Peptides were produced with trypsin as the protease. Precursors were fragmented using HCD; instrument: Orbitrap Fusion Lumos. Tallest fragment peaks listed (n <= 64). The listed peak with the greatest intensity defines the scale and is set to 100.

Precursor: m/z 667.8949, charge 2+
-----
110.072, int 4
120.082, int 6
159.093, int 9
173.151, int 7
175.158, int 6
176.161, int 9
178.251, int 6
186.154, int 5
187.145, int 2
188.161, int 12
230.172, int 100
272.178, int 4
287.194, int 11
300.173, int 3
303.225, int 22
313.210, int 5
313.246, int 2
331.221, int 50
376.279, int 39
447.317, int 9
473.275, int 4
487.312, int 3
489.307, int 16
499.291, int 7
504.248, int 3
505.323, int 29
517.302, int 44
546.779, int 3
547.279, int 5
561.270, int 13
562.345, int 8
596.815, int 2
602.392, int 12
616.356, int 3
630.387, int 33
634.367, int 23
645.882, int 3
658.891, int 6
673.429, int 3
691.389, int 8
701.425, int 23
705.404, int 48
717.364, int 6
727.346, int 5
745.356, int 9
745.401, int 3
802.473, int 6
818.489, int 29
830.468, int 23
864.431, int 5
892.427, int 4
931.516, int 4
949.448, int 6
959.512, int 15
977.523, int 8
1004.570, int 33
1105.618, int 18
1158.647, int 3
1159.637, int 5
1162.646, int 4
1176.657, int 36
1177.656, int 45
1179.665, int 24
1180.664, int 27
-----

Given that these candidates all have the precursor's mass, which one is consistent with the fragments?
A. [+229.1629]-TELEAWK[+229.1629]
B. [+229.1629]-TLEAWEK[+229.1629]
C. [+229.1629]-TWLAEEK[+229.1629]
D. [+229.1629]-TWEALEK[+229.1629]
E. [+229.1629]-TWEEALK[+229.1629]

Pick C, [+229.1629]-TWLAEEK[+229.1629]. b and y ions matched: 5 for A, 7 for B, 12 for C, 9 for D and 6 for E.

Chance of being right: 99%
Peak labels:
imm. W: 159.093
intact tag: 230.172
int(WL-CO): 272.178
int(WL): 300.173
a1: 303.225
b1: 331.221
y1: 376.279
y2-H2O: 487.312
a2: 489.307
b2-H2O: 499.291
y2: 505.323
b2: 517.302
a3: 602.392
y3-H2O: 616.356
b3: 630.387
y3: 634.367
precursor-H2O²⁺: 658.891
a4: 673.429
b4: 701.425
y4: 705.404
a5: 802.473
y5: 818.489
b5: 830.468
a6: 931.516
b6: 959.512
y6: 1004.570